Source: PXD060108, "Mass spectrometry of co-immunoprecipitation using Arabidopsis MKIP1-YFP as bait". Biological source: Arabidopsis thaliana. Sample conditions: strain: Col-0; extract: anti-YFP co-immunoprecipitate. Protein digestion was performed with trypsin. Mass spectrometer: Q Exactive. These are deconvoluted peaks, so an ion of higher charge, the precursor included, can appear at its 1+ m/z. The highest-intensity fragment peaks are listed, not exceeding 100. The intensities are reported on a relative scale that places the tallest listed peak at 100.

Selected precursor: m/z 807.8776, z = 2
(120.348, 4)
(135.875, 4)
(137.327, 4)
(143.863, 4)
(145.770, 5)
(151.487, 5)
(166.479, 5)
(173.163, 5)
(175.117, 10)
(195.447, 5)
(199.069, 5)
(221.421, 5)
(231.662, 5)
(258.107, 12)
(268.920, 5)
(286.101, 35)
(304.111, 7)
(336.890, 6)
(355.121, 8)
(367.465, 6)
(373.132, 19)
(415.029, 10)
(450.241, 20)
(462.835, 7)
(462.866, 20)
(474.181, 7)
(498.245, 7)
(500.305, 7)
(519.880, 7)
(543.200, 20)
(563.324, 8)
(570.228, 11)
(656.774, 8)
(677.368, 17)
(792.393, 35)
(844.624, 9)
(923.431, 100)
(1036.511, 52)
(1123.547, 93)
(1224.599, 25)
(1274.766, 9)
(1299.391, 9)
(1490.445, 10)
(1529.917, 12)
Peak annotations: y1 175.12 | b2-H2O 199.07 | b3-H2O 286.10 | b3 304.11 | b4-H2O 373.13 | y3 450.24 | b5-H2O 474.18 | y4 563.32 | y5 677.37 | y6 792.39 | y7 923.43 | y8 1036.51 | y9 1123.55 | y10 1224.60
Hits: {"[Acetyl]-SSSSTSIMDNLFQR": 0.99}
Modified residues: acetylation on the N-terminus; Elemental formula: C66H107N19O26S; Error: +3.2 ppm; Matched intensity: 65%; Cleavages seen: 10 of 13; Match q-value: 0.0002; Observed mass: 1613.741 Da